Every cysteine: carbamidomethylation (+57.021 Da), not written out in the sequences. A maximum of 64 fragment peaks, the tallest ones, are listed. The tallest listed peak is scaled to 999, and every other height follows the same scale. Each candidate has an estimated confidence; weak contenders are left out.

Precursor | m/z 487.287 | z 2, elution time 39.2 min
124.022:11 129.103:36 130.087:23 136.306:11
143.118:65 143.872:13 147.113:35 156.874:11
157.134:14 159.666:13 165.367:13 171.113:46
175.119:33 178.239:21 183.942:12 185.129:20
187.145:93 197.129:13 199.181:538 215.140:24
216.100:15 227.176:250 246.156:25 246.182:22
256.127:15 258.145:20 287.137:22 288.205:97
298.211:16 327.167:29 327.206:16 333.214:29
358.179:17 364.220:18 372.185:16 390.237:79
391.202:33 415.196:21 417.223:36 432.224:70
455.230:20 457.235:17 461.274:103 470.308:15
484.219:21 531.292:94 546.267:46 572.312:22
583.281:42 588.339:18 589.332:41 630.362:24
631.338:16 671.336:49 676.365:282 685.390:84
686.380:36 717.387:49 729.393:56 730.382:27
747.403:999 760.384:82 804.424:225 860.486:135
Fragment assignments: 147.113 [y1]; 246.182 [y2]; 333.214 [y3]; 390.237 [y4]; 461.274 [y5]; 589.332 [y6]; 676.365 [y7]; 747.403 [y8]; 860.486 [y9]; 227.176 [b2]; 298.211 [b3]; 129.103 [y1-H2O]; 130.087 [y1-NH3]; 572.312 [y6-NH3]; 729.393 [y8-H2O]; 730.382 [y8-NH3]; 199.181 [a2]; 157.134 [int. LA-CO]; 185.129 [int. LA]; 216.100 [int. SQ]; 287.137 [int. ASQ]
Ranking:
1. LLASQAGSVK (0.99)
Mods: none
Molecular formula: C42H76N12O14
Calculated monoisotopic mass: 972.5604 Da
Explained intensity: 63%
Bonds covered: 9 of 9
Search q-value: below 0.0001
From protein: Aminomethyltransferase (gcst-1, Q22968)
Observed mass: 972.559 Da
Order not fixed by the main ion series: none

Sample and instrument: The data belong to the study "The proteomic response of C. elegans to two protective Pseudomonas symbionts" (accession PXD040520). The sample material stems from Caenorhabditis elegans. Experimental condition: material: whole body; genotype: wild type; treatment: Escherichia coli OP50 (control); time: 12 h post L4 (young adult); medium: peptone-free medium plates. Proteolysis was carried out with trypsin. Peptides were fragmented with HCD and the spectra were recorded on Orbitrap Fusion Lumos.